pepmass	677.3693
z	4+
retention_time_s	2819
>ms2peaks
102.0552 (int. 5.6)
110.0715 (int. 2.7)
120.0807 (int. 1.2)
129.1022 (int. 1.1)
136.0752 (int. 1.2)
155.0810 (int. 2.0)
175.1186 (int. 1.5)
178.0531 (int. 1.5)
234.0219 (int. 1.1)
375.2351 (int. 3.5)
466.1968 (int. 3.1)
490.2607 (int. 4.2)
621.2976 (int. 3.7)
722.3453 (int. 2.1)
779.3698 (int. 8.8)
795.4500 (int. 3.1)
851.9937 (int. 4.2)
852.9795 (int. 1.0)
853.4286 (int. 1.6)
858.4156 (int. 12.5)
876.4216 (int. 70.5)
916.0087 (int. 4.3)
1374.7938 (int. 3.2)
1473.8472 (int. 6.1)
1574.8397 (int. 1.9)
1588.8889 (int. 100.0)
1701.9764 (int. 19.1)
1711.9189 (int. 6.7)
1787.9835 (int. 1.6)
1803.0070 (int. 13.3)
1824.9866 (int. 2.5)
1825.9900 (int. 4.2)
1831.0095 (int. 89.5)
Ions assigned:
175.1186 → y1
375.2351 → y3
490.2607 → y4
621.2976 → y5
722.3453 → y6
779.3698 → y7
876.4216 → y8
1374.7938 → b12
1473.8472 → b13
1588.8889 → b14
1701.9764 → b15
1831.0095 → b16
916.0087 → b16(2+)
858.4156 → y8-H2O
155.0810 → PG internal
102.0552 → imm. E
136.0752 → imm. Y
Candidate peptides:
* AYGRKYVPRAVLVDLEPGTMDSIR [probable, 90%]
Formula: C120H196N34O35S; Calculated monoisotopic mass: 2705.4323 Da; Error: +5.8 ppm; Share of listed intensity explained: 87%; Bonds covered: 11 of 23; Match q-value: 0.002; Protein match: Tubulin beta-1 chain (TUBB1, Q9H4B7); Location: 54-77; Species: Homo sapiens; Measured neutral mass: 2705.448 Da; Residues whose order the peaks leave open: A1-L12, S22-I23

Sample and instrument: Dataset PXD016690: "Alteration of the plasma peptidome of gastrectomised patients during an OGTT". The sample was sourced from Homo sapiens. Sample details: material: blood plasma; extract: acetonitrile precipitation and HLB solid-phase extraction (peptides). Take into account that no protease digestion was applied to these peptides. Recorded on Q Exactive.